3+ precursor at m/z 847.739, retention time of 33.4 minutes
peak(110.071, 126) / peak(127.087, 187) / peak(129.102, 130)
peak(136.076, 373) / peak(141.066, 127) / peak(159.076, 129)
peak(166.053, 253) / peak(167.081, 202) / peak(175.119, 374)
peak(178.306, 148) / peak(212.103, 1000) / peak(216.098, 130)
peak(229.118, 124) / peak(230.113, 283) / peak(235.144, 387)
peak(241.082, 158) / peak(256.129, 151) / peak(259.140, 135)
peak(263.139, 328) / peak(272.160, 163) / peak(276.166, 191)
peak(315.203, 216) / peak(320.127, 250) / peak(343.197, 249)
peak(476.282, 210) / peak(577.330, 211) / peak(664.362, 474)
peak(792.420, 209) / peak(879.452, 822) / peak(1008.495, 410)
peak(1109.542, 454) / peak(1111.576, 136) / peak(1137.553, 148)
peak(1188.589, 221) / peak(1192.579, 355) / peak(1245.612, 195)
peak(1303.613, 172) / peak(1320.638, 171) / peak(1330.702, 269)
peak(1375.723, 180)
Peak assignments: 175.119 y(1) +R, 276.166 y(2) +T, 476.282 y(4) +SI, 577.330 y(5) +T, 664.362 y(6) +S, 792.420 y(7) +Q, 879.452 y(8) +S, 1008.495 y(9) +E, 1109.542 y(10) +T, 159.076 b(2) +AS, 230.113 b(3) +A, 343.197 b(4) +L, 259.140 y(2)-NH3, 1192.579 y(11)-CH4SO, 1320.638 y(12)-CH4SO, 141.066 b(2)-H2O, 212.103 b(3)-H2O, 315.203 a(4), 216.098 SQ internal, 229.118 VE internal, 272.160 SAL internal
Candidates:
1) ASALVEEEGTGLQM[Oxidation]TESQSTSITR | very strong, 99%
Modified residues: oxidation on M14
Theoretical neutral mass: 2540.1912 Da
Intensity explained: 62%
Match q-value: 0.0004
From protein: Alpha-2-macroglobulin (a2m, S6DEP8)
Protein's organism: Scylla paramamosain
Precursor neutral mass: 2540.195 Da

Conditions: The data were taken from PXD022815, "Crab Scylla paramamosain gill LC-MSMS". The sample was taken from Scylla paramamosain. Digestion of the proteins employed trypsin. Which instrument and fragmentation? Orbitrap Fusion Lumos and HCD.